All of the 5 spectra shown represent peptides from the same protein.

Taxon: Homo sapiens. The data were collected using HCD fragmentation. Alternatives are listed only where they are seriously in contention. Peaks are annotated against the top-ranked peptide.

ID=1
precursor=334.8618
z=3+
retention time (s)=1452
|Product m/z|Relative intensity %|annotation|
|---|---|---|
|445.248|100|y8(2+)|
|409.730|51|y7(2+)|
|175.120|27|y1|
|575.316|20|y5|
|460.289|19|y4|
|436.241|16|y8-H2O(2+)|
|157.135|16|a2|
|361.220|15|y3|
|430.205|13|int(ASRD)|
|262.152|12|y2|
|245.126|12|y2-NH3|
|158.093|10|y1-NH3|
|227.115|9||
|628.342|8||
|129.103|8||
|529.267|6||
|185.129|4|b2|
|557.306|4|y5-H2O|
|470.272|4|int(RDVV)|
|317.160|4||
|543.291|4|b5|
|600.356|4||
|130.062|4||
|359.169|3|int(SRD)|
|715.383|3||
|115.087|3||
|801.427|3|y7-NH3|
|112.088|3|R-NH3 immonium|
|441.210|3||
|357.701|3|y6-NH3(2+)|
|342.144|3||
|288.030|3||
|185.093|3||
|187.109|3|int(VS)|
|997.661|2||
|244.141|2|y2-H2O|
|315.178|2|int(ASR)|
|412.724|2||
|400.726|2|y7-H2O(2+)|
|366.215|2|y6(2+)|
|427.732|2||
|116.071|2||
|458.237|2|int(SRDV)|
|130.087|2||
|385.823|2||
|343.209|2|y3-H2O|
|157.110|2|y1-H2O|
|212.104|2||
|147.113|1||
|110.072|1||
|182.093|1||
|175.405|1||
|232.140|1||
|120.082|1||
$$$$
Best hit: LASRDVVSR
Confidence in the match: confident, 99%

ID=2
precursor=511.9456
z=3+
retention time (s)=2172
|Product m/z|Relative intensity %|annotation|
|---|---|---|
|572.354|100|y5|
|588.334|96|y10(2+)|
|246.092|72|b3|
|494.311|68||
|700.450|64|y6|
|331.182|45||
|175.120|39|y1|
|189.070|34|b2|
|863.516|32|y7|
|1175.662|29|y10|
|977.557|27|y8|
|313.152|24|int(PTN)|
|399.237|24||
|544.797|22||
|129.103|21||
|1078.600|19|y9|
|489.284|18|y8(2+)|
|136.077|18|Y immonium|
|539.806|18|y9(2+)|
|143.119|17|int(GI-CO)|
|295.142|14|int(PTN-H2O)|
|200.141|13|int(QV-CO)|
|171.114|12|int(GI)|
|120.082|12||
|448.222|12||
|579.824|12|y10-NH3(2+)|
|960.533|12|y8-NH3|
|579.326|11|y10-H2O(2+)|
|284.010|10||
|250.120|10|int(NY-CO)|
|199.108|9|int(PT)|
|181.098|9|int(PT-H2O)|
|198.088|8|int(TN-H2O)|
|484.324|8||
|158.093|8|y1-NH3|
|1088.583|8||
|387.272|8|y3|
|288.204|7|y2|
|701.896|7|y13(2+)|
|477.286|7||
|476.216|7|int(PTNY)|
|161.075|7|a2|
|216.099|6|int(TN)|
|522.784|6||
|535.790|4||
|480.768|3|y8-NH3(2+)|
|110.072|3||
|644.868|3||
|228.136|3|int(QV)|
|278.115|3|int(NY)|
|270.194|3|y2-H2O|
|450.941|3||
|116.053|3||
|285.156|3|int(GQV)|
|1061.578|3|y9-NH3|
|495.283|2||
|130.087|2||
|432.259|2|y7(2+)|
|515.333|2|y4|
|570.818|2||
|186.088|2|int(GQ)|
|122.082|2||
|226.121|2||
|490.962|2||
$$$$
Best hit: MGGIPTNYKGQVLR
Confidence in the match: confident, 99%

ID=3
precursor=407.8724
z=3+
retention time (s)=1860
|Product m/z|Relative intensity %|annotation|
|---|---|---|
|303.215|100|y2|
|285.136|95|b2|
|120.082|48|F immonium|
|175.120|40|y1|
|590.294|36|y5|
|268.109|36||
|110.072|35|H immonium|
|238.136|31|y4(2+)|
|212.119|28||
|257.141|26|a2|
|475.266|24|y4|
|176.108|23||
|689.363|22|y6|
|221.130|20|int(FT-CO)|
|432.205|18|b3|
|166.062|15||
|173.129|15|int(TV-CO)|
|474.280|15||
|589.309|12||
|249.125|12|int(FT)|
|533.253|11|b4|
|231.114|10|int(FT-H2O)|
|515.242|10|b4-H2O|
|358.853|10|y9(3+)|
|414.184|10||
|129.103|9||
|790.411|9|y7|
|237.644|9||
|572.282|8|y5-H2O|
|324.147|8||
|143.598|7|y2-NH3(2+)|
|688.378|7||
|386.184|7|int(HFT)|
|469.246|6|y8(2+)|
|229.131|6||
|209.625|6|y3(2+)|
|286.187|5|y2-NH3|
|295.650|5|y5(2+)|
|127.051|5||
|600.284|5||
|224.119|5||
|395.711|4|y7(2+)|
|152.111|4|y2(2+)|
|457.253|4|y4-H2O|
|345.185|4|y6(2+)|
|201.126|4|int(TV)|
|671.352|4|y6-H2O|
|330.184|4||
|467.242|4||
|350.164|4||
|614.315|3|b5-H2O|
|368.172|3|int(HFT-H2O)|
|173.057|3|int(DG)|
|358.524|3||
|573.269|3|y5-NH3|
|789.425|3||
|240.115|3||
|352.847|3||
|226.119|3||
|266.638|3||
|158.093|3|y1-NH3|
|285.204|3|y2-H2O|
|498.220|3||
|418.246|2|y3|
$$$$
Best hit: FHFTVDGN[Deamidated]KR
Confidence in the match: confident, 99%

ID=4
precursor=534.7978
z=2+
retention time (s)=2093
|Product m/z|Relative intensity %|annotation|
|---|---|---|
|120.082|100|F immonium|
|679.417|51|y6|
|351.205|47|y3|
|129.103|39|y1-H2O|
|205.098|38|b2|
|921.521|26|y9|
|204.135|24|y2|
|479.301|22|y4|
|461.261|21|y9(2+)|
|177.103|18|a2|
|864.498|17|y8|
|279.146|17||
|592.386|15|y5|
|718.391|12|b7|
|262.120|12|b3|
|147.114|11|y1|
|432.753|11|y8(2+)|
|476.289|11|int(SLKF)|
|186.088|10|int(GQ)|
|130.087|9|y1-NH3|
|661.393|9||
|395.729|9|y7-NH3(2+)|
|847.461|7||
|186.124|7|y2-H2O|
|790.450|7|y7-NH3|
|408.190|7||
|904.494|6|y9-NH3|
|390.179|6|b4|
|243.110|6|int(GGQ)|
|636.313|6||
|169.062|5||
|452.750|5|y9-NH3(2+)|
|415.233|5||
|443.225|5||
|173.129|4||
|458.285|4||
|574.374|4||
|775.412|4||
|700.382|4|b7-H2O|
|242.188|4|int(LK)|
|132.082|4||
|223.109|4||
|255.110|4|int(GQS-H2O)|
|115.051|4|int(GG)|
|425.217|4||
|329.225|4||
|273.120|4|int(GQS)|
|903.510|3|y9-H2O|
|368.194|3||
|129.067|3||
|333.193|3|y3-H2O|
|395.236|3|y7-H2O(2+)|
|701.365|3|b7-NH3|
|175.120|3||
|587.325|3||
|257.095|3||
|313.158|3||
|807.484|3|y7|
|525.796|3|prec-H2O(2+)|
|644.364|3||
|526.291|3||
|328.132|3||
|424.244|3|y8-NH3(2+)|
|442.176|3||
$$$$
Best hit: FGGQSLKFGK
Confidence in the match: confident, 99%

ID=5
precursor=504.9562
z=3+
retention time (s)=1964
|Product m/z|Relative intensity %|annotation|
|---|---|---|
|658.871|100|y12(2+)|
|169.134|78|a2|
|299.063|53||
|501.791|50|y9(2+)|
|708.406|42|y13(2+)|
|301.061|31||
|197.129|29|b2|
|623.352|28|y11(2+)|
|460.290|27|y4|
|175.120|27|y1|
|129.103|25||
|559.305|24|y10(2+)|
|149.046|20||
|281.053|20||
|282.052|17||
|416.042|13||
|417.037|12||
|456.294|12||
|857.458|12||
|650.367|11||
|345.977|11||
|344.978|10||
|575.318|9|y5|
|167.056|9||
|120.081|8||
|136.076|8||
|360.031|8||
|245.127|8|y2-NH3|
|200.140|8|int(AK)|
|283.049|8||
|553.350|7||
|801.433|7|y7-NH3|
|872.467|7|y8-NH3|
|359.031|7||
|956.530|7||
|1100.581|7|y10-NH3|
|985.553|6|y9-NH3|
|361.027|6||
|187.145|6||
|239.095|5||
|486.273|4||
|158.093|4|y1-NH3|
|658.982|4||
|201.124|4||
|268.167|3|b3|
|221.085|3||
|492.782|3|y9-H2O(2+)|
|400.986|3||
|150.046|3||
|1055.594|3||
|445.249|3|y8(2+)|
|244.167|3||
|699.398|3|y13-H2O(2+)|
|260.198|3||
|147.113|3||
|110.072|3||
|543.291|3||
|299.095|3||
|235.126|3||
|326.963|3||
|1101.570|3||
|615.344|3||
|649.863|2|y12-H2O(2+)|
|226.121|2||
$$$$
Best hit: PVAKDLASRDVVSR
Confidence in the match: confident, 99%

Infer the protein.
Succinate dehydrogenase [ubiquinone] flavoprotein subunit, mitochondrial (SDHA, P31040).

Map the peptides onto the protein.
FHFTVDGNKR (33-42), FGGQSLKFGK (173-182), PVAKDLASRDVVSR (332-345), LASRDVVSR (337-345), MGGIPTNYKGQVLR (410-423).

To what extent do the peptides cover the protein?
The coverage comes to 48 of 664 residues, or 7%.